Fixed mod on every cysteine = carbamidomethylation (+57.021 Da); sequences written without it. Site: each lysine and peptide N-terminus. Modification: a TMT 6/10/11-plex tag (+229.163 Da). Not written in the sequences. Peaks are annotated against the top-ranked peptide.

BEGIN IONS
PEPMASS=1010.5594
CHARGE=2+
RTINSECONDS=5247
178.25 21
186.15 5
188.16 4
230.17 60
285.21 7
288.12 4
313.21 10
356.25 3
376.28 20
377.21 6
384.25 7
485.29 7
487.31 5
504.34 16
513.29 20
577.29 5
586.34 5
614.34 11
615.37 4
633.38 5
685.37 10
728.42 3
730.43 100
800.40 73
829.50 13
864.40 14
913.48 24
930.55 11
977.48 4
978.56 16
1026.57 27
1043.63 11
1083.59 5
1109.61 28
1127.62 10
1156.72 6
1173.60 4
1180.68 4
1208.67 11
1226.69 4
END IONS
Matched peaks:
y4 730.43
b6-CH4SO 800.40
whole tag 230.17
b8-CH4SO 1026.57
b7-CH4SO 913.48
b3-CH4SO 513.29
y1 376.28
y2 504.34
parent-CH4SO++ 978.56
b6 864.40
y5 829.50
y6 930.55
b4-CH4SO 614.34
y7 1043.63
b9-CH4SO 1127.62
b5-CH4SO 685.37
b2-CH4SO 384.25
b1 377.21
y8 1156.72
y2-NH3 487.31
y3 633.38
b3 577.29
b7 977.48
y3-H2O 615.37
b10-CH4SO 1226.69
TAD internal 288.12
b9-H2O 1173.60
Shortlist:
  M(+15.99)AETADILTVPEQK, firm, 99%
Mods: oxidation on M1
Molecular formula: C82[13C]8H152N18[15N]2O29S
Precursor mass error: +3.9 ppm
Intensity explained: 81%
From protein: Quinolinate synthase (nadA, B8FY93)
Residues: 80-93
Organism: Desulfitobacterium hafniense
Measured neutral mass: 2019.104 Da
Cleavage: one end was not made by the enzyme
Order not fixed by the main ion series: A2-E3, T4-D6

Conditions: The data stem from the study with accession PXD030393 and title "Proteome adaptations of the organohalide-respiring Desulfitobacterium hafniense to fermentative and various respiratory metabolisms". Source organism: Desulfitobacterium hafniense DCB-2. Sample conditions: strain: DCB-2; material: cells; extract: OFF-Gel peptide fraction; fraction: 01. The protein sample was treated with trypsin for digestion. Instrument: Orbitrap Fusion Lumos, HCD.